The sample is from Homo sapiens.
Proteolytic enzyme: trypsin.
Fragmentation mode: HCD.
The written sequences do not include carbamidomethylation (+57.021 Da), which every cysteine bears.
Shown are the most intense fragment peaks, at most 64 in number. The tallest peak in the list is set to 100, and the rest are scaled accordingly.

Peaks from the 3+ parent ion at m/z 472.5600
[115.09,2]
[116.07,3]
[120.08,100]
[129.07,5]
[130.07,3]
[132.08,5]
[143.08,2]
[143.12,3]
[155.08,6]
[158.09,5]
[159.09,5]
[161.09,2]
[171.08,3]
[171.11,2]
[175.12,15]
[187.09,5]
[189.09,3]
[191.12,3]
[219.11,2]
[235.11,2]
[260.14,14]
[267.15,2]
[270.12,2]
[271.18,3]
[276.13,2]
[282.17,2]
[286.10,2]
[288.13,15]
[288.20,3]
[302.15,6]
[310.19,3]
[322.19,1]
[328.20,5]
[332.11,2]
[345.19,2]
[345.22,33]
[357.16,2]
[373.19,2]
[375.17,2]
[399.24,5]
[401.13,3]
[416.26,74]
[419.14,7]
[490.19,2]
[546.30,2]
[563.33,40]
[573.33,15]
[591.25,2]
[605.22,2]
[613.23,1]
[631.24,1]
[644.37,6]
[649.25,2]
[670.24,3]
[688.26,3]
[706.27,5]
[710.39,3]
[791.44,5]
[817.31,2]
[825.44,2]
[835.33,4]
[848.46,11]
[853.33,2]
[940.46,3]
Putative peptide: TWSTDDFFAGLR, 99%
Modified residues: none; Chemical formula: C65H90N16O20; Calculated mass: 1414.6517 Da; Matched intensity: 80%; From protein: WD repeat-containing protein 55 (WDR55, Q9H6Y2)
Peak identities:
120.08  F immonium
129.07  int(AG)
143.12  int(GL-CO)
158.09  y1-NH3+
159.09  W immonium
161.09  int(ST-CO)
171.08  int(ST-H2O)
171.11  int(GL)
175.12  y1+
189.09  int(ST)
191.12  int(FA-CO)
219.11  int(FA)
260.14  a2+
270.12  b2-H2O+
271.18  y2-NH3+
276.13  int(FAG)
282.17  y5++
288.13  b2+
288.20  y2+
328.20  y3-NH3+
332.11  int(TDD)
345.22  y3+
357.16  b3-H2O+
375.17  b3+
399.24  y4-NH3+
416.26  y4+
419.14  int(STDD)
490.19  int(WSTD)
546.30  y5-NH3+
563.33  y5+
591.25  b5+
688.26  b6-H2O+
706.27  b6+
710.39  y6+
835.33  b7-H2O+
853.33  b7+
940.46  y8+